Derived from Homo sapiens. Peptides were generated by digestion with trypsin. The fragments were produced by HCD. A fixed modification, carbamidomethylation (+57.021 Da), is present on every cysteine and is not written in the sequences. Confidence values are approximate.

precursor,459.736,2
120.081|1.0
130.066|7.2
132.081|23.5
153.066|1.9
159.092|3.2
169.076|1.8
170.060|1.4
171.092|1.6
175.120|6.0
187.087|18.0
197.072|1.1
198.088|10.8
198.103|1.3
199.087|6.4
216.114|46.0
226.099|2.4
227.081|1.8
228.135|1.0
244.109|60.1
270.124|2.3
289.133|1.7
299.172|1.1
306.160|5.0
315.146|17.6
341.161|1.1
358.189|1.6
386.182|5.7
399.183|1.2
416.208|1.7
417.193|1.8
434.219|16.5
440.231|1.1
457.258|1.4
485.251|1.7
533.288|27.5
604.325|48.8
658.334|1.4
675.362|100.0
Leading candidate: GWAAVQMR
How sure: 99%
Calculated monoisotopic mass: 917.4542 Da | Share of listed intensity explained: 81% | Protein match: Trafficking protein particle complex subunit 9 (TRAPPC9, Q96Q05) | Position in protein: 455-462 | Taxon: Homo sapiens | Precursor neutral mass: 917.457 Da | Order not shown by the fragments: G1-W2
Fragment annotation: imm W at 159.092, y1 at 175.120, a2 at 216.114, b2-H2O at 226.099, int. VQ at 228.135, b2 at 244.109, y2-NH3 at 289.133, int. AVQ at 299.172, y2 at 306.160, b3 at 315.146, a4 at 358.189, b4 at 386.182, y3-H2O at 416.208, y3-NH3 at 417.193, y3 at 434.219, a5 at 457.258, b5 at 485.251, y4 at 533.288, y5 at 604.325, y6-NH3 at 658.334, y6 at 675.362